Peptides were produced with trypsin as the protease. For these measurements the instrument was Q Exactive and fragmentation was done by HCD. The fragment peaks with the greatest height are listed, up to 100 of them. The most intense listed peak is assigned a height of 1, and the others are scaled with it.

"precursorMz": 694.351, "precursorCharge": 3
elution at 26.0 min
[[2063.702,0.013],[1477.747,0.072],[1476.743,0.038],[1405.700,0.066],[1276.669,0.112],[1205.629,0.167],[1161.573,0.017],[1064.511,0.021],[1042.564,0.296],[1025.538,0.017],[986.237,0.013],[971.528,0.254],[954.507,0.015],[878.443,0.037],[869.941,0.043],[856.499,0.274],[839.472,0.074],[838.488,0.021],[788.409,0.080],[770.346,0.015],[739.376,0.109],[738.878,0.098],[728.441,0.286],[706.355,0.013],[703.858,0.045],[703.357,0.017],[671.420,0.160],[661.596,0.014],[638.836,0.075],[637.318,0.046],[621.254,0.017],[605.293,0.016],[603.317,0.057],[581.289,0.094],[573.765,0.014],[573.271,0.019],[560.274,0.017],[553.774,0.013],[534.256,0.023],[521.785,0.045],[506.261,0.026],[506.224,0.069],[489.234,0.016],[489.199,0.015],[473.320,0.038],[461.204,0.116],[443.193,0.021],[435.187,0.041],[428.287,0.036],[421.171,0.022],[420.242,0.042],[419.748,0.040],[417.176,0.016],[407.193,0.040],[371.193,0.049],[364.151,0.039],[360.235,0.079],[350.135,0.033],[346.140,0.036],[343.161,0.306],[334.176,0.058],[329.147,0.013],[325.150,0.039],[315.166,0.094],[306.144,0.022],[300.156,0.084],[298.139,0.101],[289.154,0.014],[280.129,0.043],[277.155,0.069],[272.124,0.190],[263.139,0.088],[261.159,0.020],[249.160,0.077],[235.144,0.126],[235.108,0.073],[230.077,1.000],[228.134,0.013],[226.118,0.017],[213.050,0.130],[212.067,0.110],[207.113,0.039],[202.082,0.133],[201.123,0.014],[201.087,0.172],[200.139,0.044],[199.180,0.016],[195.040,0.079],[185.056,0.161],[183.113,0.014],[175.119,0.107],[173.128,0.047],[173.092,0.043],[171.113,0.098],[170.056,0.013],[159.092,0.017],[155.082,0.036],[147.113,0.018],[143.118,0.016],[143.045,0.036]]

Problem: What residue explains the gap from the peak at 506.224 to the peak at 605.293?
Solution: Delta = 99.069; match: valine (V) (residue mass 99.068).

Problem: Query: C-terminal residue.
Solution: That is arginine (R).

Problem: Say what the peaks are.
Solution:
ion	m/z
b2	230.077
b3	343.161
y9	1042.564
y6	728.441
y7	856.499
y8	971.528
internal AEA	272.124
internal AE	201.087
y10	1205.629
y5	671.420
a2	202.082
b2-NH3	213.050
internal YV-CO	235.144
y11	1276.669
b2-H2O	212.067
y13(2+) 13C	739.376
y1	175.119
internal VA	171.113
y13(2+)	738.878
a3	315.166
internal YV	263.139
internal VAE	300.156
y14(2+)	788.409
y2	360.235
internal LY-CO	249.160
y11(2+)	638.836
y7-NH3	839.472
internal AY	235.108
b4	506.224
internal LY	277.155
y12	1405.700
internal YVA	334.176
y10(2+)	603.317
internal VAEA	371.193
y9(2+)	521.785
internal NL-CO	200.139
internal AE-CO	173.092
y15(2+)	869.941
y7-NH3(2+)	420.242
internal AEAY	435.187
y7-H2O(2+)	419.748
internal AY-CO	207.113
b3-H2O	325.150
internal EAY	364.151
y3	473.320
y13	1476.743
internal EAY-H2O	346.140
internal GP	155.082
internal YAD	350.135
internal AYA	306.144
internal AYAD	421.171
y7-H2O	838.488
y12(2+)	703.357
y9-NH3	1025.538
internal VA-CO	143.118
b5	605.293
b4-NH3	489.199
y8-NH3	954.507
internal NL	228.134

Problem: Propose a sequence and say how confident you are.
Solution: DNLYVAEAYADQGPTLK(+57.02)R [probable]